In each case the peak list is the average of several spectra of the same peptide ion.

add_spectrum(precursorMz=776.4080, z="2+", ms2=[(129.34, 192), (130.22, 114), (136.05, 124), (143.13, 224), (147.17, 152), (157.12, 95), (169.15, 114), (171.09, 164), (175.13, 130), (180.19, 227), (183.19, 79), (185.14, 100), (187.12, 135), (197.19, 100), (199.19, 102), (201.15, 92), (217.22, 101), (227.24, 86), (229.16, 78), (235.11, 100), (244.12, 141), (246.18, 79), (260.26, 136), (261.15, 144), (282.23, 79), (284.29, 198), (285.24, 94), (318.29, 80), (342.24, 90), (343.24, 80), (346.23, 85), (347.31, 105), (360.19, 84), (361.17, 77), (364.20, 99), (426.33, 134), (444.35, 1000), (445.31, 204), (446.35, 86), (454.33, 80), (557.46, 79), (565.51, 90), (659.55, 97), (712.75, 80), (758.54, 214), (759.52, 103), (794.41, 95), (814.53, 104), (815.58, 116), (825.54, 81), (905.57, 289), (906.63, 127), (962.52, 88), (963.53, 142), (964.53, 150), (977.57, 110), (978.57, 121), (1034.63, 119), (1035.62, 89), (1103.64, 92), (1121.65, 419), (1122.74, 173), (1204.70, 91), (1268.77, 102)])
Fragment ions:
147.17 y(1) +K
260.26 y(2) +L
347.31 y(3) +S
444.35 y(4) +P
557.46 y(5) +I
758.54 y(7) +SN
905.57 y(8) +F
1034.63 y(9) +E
1121.65 y(10) +S
1268.77 y(11) +M[Oxidation]
171.09 b(2) +GI
284.29 b(3) +L
794.41 b(7)
426.33 y(4)-H2O
1103.64 y(10)-H2O
977.57 b(9)-H2O
978.57 b(9)-NH3
143.13 a(2)
445.31 y(4) isotope
759.52 y(7) isotope
906.63 y(8) isotope
1035.62 y(9) isotope
1122.74 y(10) isotope
Proposed peptide: GILM[Oxidation]SEFSNIPSLK, 0.99
Modified residues: oxidation on M4; Molecular formula: C69H114N16O22S; Calculated mass: 1550.8014 Da

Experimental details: Sample: Zea mays. Fragmented using HCD. Fragment m/z values are accurate only to about 0.5.